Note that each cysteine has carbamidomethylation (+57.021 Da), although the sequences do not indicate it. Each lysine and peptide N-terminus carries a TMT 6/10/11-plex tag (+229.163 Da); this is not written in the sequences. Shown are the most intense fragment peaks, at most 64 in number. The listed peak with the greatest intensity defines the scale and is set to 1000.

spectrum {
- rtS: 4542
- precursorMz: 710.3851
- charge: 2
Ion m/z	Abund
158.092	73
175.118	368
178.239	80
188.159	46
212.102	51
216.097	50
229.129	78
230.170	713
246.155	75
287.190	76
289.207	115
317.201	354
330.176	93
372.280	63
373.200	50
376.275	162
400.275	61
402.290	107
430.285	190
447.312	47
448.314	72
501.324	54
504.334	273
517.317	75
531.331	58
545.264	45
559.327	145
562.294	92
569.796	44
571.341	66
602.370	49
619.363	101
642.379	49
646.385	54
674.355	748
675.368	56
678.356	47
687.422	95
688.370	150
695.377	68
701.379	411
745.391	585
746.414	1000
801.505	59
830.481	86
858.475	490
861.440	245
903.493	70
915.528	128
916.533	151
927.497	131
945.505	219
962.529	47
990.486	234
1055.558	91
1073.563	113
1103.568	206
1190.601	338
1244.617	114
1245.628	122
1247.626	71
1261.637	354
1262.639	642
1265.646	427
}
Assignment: SLEDALSQTAR 99%
Elemental formula: C56[13C]4H103N16[15N]O22
Precursor error: -0.8 ppm
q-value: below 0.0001
Protein: MICOS complex subunit MIC60 (IMMT, A0ABI7VZU1)
Position in protein: 222-232
Neutral mass: 1418.756 Da
Marked peaks: y1 = 175.12, y2 = 246.16, y5 = 562.29, y7 = 746.41, y8 = 861.44, y9 = 990.49, y10 = 1103.57, b1 = 317.20, b2 = 430.29, b3 = 559.33, b4 = 674.36, b5 = 745.39, b6 = 858.48, b7 = 945.51, b8 = 1073.56, y1-NH3 = 158.09, y2-NH3 = 229.13, y3-NH3 = 330.18, y5-NH3 = 545.26, b7-H2O = 927.50, b8-H2O = 1055.56, a1 = 289.21, a2 = 402.29, a3 = 531.33, a6 = 830.48, precursor-H2O^2 = 701.38, internal SQ = 216.10, tag ion = 230.17

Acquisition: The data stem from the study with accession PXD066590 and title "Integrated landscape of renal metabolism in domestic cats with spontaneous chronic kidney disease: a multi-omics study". Biological source: Felis catus. Sample details: material: kidney cortex. The digesting enzyme was trypsin. The instrument in this experiment was Orbitrap Fusion Lumos.